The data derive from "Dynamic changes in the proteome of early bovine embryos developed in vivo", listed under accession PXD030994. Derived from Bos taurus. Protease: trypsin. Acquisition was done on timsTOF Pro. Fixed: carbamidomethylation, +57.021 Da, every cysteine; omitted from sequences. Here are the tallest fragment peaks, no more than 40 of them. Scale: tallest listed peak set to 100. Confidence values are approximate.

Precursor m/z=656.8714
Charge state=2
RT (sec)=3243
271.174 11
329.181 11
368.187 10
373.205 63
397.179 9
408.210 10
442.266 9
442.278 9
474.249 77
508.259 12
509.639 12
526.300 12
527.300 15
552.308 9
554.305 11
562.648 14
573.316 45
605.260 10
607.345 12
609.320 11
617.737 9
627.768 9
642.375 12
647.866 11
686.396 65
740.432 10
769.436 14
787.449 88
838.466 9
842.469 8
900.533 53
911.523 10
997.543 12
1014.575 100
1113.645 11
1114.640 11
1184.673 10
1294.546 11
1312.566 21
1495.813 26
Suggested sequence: GAAVNLTLVTPEK [0.99]
Calculated mass: 1311.7398 Da | Share of listed intensity explained: 70% | Cleavages seen: 9 of 12 | Protein match: Mitochondrial glutamate carrier 1 (SLC25A22, Q08DK4) | Position in protein: 68-80 | Organism: Bos taurus | Precursor neutral mass: 1311.728 Da | Residues whose order the peaks leave open: G1-A2, P11-K13
Interpreted peaks:
- int NLT, 329.181
- y3, 373.205
- y8-NH3^2, 442.266
- y4, 474.249
- b6, 526.300
- y5, 573.316
- b7-H2O, 609.320
- precursor-H2O^2, 647.866
- y6, 686.396
- b8, 740.432
- y7-H2O, 769.436
- y7, 787.449
- y8, 900.533
- y9-NH3, 997.543
- y9, 1014.575
- y10, 1113.645
- y10 iso1, 1114.640
- y11, 1184.673